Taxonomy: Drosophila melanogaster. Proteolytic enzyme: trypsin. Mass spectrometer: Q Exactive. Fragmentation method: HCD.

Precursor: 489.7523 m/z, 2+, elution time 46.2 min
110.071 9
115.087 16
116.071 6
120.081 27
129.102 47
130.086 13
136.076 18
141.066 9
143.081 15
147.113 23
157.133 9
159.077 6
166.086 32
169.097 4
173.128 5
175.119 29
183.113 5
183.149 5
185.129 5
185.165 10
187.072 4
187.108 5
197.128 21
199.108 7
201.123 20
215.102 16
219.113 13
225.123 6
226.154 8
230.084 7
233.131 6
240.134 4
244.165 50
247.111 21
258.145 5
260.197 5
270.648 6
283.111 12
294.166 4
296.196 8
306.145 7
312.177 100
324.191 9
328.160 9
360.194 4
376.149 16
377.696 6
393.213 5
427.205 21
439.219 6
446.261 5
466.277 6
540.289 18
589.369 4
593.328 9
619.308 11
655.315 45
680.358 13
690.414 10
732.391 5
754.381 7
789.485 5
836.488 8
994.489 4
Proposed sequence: (-17.03)-QLVDIDHR
Match confidence: very high
Competing matches: none in contention
Modified residues: cyclisation to pyroglutamate on the N-terminus; Molecular formula: C42H67N13O14; Theoretical neutral mass: 977.4930 Da; Intensity explained: 36%; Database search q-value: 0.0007; Residues the ladder does not order: Q1-L2
Labelled peaks: 110.071 (immonium H), 175.119 (y1), 197.128 (a2), 225.123 (b2), 270.648 (y4^2), 294.166 (y2-H2O), 296.196 (a3), 312.177 (y2), 324.191 (b3), 328.160 (y5^2), 377.696 (y6^2), 427.205 (y3), 439.219 (b4), 540.289 (y4), 655.315 (y5), 754.381 (y6)